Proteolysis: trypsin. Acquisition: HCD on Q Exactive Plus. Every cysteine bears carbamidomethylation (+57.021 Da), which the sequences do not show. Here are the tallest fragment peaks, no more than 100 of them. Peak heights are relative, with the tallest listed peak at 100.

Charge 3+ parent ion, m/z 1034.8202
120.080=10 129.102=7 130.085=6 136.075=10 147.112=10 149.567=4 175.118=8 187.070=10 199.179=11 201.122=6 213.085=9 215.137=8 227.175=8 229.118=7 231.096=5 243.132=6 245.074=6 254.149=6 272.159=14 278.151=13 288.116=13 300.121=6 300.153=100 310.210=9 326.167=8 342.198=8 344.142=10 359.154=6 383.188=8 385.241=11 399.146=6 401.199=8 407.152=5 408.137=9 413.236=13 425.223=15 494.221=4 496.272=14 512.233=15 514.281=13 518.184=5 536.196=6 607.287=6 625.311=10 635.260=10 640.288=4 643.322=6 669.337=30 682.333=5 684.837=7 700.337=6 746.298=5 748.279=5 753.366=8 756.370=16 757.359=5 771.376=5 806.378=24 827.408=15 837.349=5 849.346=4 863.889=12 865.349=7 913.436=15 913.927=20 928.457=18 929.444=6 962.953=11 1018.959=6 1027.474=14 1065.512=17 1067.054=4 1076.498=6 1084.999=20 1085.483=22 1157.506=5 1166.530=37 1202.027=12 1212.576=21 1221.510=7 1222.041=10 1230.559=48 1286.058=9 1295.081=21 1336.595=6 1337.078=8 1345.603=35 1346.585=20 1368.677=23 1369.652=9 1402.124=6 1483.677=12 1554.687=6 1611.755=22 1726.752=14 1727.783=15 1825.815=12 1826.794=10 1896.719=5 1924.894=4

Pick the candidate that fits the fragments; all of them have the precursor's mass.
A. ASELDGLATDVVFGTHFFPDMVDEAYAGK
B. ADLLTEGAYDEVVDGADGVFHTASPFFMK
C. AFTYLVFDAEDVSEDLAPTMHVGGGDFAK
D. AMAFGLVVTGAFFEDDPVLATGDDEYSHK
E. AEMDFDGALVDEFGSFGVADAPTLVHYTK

B, which is ADLLTEGAYDEVVDGADGVFHTASPFFMK. The counts of b and y ions that match are 6 for A, 31 for B, 1 for C, 2 for D and 1 for E.

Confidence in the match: very high, 99%
Fragment assignments: b3 300.15; y23^2+ 1230.56; y21^2+ 1166.53; y25^2+ 1345.60; y5 669.34; y15^2+ 806.38; y12 1368.68; y15 1611.76; y24^2+ 1295.08; y10 1212.58; y20^2+ 1085.00; y8 928.46; y9 1065.51; y6 756.37; y7 827.41; y17^2+ 913.44; y3 425.22; y19^2+ 1027.47; a3 272.16; y16 1726.75; b5-H2O 496.27; b5 514.28; int TEG 288.12; y2 278.15; b4 413.24; y17 1825.82; y13 1483.68; y22^2+ 1202.03; y16^2+ 863.89; int LL-CO 199.18; a4 385.24; y18^2+ 962.95; y1 147.11; Imm-F 120.08; b2 187.07; Imm-Y 136.08; b6-H2O 625.31; int DEV 344.14; y23-NH3^2+ 1222.04; y24-H2O^2+ 1286.06; int YDE 408.14; int TE-H2O 213.09; b8-H2O 753.37; int LT 215.14; int LL 227.18; int DLL 342.20; int LTEG 401.20; y25-NH3^2+ 1337.08; y1-H2O 129.10; y12^2+ 684.84; int DL 229.12; y25-H2O^2+ 1336.60; y26^2+ 1402.12; int DL-CO 201.12; b6 643.32; y20-NH3^2+ 1076.50; int DE 245.07; b7 700.34; y1-NH3 130.09; y19-NH3^2+ 1018.96; int TEGA 359.15; y21-H2O^2+ 1157.51; b7-H2O 682.33; int GAYD 407.15; b8 771.38; int TE 231.10; y18 1924.89